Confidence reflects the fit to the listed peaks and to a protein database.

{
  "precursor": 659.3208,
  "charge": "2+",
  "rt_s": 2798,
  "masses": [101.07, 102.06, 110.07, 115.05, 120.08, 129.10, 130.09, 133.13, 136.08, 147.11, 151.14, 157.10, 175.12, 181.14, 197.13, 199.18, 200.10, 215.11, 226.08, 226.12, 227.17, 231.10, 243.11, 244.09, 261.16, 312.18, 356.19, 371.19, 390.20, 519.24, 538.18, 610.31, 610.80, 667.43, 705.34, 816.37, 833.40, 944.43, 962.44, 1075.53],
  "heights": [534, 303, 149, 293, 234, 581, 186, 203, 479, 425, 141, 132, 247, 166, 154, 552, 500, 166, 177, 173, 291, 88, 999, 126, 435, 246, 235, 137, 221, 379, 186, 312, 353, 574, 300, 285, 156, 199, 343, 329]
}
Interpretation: (+43.01)-AQLEQSVEENK
Certainty: high
Other candidates: none
Modified residues: carbamylation on the N-terminus
Molecular formula: C53H88N16O23
Precursor mass error: +4.7 ppm
Backbone bonds with an ion: 9 of 10
Protein: Neurabin-2 (PPP1R9B, Q96SB3)
Protein positions: 707-717
Fragment assignments: Imm-Q = 101.07, Imm-E = 102.06, b1 = 115.05, y1-H2O = 129.10, y1-NH3 = 130.09, y1 = 147.11, a2 = 215.11, b2-NH3 = 226.08, b2 = 243.11, int. EN = 244.09, y2 = 261.16, b3 = 356.19, int. QLE = 371.19, y3 = 390.20, y4 = 519.24, y6 = 705.34, y7-NH3 = 816.37, y7 = 833.40, y8-H2O = 944.43, y8 = 962.44, y9 = 1075.53

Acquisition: The specimen is from Homo sapiens. Sample conditions: material: T lymphocyte nuclei; extract: TiO2 phosphopeptide enrichment; silac mix: resting vs IL-2 stimulated 5 min. Proteins were subjected to digestion with trypsin. Fragmented by HCD.